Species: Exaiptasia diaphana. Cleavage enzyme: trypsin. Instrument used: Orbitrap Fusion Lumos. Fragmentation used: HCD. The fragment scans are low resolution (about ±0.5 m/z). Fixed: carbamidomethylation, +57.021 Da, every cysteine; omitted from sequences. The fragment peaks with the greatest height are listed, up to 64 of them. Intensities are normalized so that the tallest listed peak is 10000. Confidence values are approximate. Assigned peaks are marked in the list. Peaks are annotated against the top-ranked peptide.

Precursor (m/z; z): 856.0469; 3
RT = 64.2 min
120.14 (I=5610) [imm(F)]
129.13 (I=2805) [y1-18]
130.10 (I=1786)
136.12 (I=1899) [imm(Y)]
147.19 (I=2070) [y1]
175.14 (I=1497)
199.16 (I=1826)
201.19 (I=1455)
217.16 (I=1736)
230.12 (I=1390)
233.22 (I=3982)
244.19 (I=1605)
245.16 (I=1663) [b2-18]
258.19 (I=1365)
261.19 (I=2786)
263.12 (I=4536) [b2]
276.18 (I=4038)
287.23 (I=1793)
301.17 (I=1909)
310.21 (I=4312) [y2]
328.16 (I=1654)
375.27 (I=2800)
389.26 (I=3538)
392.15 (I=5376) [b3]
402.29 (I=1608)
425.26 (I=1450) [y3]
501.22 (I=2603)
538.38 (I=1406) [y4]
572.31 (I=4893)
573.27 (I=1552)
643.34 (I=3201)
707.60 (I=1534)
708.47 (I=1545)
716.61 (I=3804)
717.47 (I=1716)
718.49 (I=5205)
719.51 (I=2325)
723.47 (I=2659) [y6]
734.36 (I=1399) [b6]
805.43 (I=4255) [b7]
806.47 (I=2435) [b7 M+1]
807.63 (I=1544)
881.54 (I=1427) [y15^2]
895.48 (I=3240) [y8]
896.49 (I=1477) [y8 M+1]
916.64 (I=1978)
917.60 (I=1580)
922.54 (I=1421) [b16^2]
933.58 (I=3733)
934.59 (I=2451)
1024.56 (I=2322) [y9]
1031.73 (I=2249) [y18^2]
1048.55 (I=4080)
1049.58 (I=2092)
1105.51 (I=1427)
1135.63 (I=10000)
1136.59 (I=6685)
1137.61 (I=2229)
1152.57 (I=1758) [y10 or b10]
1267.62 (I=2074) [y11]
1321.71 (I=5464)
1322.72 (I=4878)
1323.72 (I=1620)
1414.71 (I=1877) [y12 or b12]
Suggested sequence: M(+15.99)DEINDAFSLFDQEGDGKLDYK
Chance of being right: 99%
Modifications: oxidation on M1
Molecular formula: C111H164N26O42S
Explained intensity: 34%
Backbone bonds with an ion: 13 of 21
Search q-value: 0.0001
Protein match: EF-hand domain-containing protein (A0A913X7K1)
Position in protein: 9-30